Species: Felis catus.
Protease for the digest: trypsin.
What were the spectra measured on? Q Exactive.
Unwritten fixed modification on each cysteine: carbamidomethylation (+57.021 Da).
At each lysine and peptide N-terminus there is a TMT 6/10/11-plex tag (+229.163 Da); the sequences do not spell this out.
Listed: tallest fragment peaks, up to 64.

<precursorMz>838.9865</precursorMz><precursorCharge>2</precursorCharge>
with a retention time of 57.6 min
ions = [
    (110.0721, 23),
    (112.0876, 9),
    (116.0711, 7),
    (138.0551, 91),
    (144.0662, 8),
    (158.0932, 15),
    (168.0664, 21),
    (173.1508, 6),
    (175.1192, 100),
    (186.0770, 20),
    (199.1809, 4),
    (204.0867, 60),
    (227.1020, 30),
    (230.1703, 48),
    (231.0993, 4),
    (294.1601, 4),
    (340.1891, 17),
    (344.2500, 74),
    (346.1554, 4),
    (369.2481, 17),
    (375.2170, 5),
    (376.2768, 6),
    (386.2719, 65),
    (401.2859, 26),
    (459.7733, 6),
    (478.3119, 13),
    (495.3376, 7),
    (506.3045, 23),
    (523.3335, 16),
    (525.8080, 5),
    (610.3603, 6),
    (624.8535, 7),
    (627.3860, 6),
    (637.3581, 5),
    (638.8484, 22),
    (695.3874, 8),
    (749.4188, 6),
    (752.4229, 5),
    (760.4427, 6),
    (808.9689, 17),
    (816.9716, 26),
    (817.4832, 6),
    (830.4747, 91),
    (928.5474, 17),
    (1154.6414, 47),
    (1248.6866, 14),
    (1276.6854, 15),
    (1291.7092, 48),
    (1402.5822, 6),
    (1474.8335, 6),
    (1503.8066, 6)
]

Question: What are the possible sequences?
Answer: RHPELSTPELLR, probability 99%

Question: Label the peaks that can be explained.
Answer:
mz,ion
110.0721,immonium H
112.0876,immonium R-NH3
158.0932,y1-NH3
175.1192,y1
227.1020,int(PE)
230.1703,intact tag
340.1891,int(PEL)
386.2719,b1
401.2859,y3
495.3376,a2
506.3045,b2-NH3
523.3335,b2
525.8080,b7²⁺
610.3603,y5-NH3
627.3860,y5
637.3581,y11-H2O²⁺
638.8484,b9²⁺
695.3874,b10²⁺
749.4188,b4
830.4747,precursor-NH3²⁺
928.5474,y8
1154.6414,y10
1248.6866,a9
1276.6854,b9
1291.7092,y11

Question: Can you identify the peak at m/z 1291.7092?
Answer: The ion y11 accounts for m/z 1291.7092: the last 11 residues (HPELSTPELLR), charge 1+.

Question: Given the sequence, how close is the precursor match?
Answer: Using the theoretical m/z of 838.9859, one obtains an error of +0.7 ppm.

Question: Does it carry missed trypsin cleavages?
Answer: Cleavage did not occur after R1; the total is 1.

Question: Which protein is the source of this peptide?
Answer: Albumin domain-containing protein (AFM, A0ABI7XFI2), residues 361 to 372.